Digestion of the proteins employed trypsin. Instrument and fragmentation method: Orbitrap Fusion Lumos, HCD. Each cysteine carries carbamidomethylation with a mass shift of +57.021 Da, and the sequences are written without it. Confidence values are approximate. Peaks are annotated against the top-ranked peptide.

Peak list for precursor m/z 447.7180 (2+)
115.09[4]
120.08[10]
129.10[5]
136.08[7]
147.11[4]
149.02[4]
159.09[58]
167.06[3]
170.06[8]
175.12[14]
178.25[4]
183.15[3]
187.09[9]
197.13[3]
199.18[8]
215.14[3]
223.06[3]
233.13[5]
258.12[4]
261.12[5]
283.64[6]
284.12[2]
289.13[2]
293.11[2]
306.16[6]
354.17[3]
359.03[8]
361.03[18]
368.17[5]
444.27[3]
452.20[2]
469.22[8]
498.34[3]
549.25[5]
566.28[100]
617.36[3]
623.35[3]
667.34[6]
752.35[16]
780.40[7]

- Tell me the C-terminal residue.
  Arginine (R).

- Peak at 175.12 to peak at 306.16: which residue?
  With a residue mass of 131.04, methionine (M) matches the gap of 131.04.

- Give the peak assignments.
  y4	566.28
immonium W	159.09
y5	752.35
y1	175.12
y3	469.22
immonium Y	136.08
y4 2+	283.64
y2	306.16
internal PY	261.12
y4-NH3	549.25
y5-NH3 2+	368.17
internal PY-CO	233.13
a2	115.09
internal AW	258.12
y3-NH3	452.20
y2-NH3	289.13

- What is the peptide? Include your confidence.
  AAWPYMR
Reliability: 99%

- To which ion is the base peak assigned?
  m/z 566.28 is y4: the last 4 residues (PYMR), charge 1+.

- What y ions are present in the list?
  y1, y2, y3, y4 and y5.

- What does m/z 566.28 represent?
  That peak, m/z 566.28, is y4: the last 4 residues (PYMR), charge 1+.